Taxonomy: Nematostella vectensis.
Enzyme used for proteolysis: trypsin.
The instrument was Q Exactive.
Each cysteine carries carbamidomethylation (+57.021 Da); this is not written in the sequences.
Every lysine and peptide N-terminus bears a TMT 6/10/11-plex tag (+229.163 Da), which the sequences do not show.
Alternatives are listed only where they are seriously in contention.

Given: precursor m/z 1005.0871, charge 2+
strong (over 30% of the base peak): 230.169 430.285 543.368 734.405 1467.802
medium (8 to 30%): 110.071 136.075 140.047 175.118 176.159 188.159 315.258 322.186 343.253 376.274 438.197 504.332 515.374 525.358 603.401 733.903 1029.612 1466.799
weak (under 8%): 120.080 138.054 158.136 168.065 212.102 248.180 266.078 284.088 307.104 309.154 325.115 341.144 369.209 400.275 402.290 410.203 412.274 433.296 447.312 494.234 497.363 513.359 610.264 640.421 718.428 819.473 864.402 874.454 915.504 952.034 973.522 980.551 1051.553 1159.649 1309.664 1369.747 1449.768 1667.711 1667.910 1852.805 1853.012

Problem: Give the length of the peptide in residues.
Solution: The peptide is 15 residues long.

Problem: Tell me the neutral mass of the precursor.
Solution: Mass (neutral) 2008.160 Da, computed as (m/z − 1.00728) × 2.

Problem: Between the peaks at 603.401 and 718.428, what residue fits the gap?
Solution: With a residue mass of 115.027, aspartate (D) matches the gap of 115.027.

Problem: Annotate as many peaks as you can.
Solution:
PN internal	212.102
tag ion	230.169
PPN internal	309.154
a1	315.258
PNE internal	341.144
b1	343.253
y1	376.274
a2	402.290
b2-H2O	412.274
b2	430.285
PPNE internal	438.197
y2	447.312
y3	504.332
a3	515.374
b3-H2O	525.358
b3	543.368
y4	603.401
b4	640.421
y5	718.428
y12²⁺	733.903
y6	819.473
b7	980.551
y8	1029.612
y11	1369.747
y12-NH3	1449.768
y12	1466.799

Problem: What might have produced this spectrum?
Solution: LSLPPNEPLTDVGAK
Reliability: 0.99

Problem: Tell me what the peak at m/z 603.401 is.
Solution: The signal at m/z 603.401 is annotated y4: the last 4 residues (VGAK), charge 1+.

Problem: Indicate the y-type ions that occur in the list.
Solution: y1, y2, y3, y4, y5, y6, y8, y11 and y12.

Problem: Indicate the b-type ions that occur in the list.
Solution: b1, b2, b3, b4 and b7.